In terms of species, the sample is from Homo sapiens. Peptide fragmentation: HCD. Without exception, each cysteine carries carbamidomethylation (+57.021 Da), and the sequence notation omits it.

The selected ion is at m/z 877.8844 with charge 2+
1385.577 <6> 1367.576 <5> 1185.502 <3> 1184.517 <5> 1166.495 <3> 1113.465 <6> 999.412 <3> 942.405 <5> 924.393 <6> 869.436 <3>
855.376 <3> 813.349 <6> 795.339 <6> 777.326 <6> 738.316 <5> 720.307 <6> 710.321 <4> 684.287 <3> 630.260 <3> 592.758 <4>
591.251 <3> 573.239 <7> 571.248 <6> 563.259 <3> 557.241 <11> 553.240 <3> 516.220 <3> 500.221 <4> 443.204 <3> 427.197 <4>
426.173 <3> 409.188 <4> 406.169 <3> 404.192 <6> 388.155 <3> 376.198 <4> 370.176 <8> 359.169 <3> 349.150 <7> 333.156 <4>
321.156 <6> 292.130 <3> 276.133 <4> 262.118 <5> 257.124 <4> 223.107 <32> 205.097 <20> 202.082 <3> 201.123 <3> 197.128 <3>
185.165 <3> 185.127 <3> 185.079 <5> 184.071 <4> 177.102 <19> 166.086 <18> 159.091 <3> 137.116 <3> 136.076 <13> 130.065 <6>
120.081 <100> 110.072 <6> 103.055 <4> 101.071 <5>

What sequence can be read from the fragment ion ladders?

The neutral mass of the precursor (m/z 877.8844, 2+) is 1753.754 Da.

Stepping through the y ions from the C-terminus, beginning from water plus a proton (19.018):
y1 166.086: +147.068 = F
y2 223.107: +57.021 = G
y3 370.176: +147.069 = F
y4 427.197: +57.021 = G
y6 571.248: +144.051 = possibly G + S (order not shown)
y 813.349: +242.101 = possibly N + Q (order not shown)
The whole peptide (MH+) lies 941.41 above the last y ion, matching a gap of unknown composition

The b series goes from the N-terminus, and its starting value is a proton (1.007):
b2 205.097: +204.090 = possibly F + G (order not shown)
b3 276.133: +71.036 = A
b4 333.156: +57.023 = G
b5 404.192: +71.036 = A
b 738.316: +334.124 = a gap of unknown composition
b 795.339: +57.023 = G
b 942.405: +147.066 = F
b 1113.465: +171.060 = possibly G + N (order not shown)
b 1184.517: +71.052 = A
b 1385.577: +201.060 = possibly N + S (order not shown)
From the last b ion up to MH+ less water: 351.17 = a gap of unknown composition

What the steps support is (204.090 Da)AGA(334.124 Da)GF(171.060 Da)A(144.051 Da)GFGF; they leave the rest open.

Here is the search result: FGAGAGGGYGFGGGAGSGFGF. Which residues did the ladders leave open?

204.090 Da is FG, whose residues add up to 204.090.
334.124 Da is GGGY, whose residues add up to 334.128.
171.060 Da is GGG, whose residues add up to 171.064.
144.051 Da is GS, whose residues add up to 144.053.
The peptide's calculated mass is 1753.748 Da.

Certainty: very strong, 99%
Assignments: 120.08 F immonium | 136.08 Y immonium | 166.09 y1 | 177.10 a2 | 184.07 GSG-H2O internal | 202.08 GSG internal | 205.10 b2 | 223.11 y2 | 257.12 GAGA internal | 262.12 GFG internal | 276.13 b3 | 292.13 SGF internal | 333.16 b4 | 349.15 GSGF internal | 370.18 y3 | 376.20 a5 | 404.19 b5 | 409.19 y4-H2O | 427.20 y4 | 443.20 b6-H2O | 500.22 b7-H2O | 553.24 y6-H2O | 557.24 b8-H2O | 571.25 y6 | 710.32 a9 | 720.31 b9-H2O | 738.32 b9 | 777.33 b10-H2O | 795.34 b10 | 813.35 y10 | 924.39 b11-H2O | 942.41 b11 | 1113.47 b14 | 1166.50 b15-H2O | 1184.52 b15 | 1367.58 b18-H2O | 1385.58 b18